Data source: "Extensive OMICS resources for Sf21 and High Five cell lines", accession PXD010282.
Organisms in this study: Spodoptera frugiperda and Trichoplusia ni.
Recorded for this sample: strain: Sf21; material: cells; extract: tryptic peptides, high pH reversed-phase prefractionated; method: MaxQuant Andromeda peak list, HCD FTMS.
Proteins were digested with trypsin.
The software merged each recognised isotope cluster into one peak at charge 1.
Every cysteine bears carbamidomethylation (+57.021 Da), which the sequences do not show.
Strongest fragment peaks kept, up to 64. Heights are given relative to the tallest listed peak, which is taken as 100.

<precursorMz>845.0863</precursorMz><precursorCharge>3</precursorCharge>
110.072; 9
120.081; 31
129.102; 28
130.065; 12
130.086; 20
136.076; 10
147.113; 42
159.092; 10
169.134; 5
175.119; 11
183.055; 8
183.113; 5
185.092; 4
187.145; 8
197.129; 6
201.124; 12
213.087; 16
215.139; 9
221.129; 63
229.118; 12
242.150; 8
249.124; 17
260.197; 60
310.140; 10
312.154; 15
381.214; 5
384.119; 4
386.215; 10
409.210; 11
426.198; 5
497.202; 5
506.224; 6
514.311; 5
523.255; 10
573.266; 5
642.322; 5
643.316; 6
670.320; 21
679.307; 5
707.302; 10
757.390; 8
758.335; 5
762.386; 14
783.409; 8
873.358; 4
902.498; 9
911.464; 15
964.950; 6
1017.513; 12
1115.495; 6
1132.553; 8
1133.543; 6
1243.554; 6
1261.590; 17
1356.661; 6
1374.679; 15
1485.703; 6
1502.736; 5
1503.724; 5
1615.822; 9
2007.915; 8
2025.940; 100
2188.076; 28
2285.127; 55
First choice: TFPPDVNFLQLEDDELREDIK (prob. 99%)
Modified residues: none
Chemical formula: C113H173N27O39
Calculated mass: 2532.2384 Da
Bonds covered: 11 of 20
Neutral mass: 2532.237 Da
Stretches of unproven order: T1-F2, P4-F8, E15-D19
Peak annotations: a2 221.129; y2 260.197; y19 2285.127; y1 147.113; immonium F 120.081; y1-H2O 129.102; y18 2188.076; int PPDVNF 670.320; y1-NH3 130.086; b2 249.124; y10 1261.590; int PD 213.087; y11 1374.679; int PDV 312.154; y19(3+) 762.386; int DI 229.118; int DI-CO 201.124; y8 1017.513; int PPDV 409.210; int PPD 310.140; int PPDVN 523.255; y7 902.498; y13 1615.822; y9 1132.553; int LQ 242.150; y12-NH3 1485.703; y11-H2O 1356.661; int PDVN 426.198; y12 1502.736; int PDVNF 573.266; int PD-CO 185.092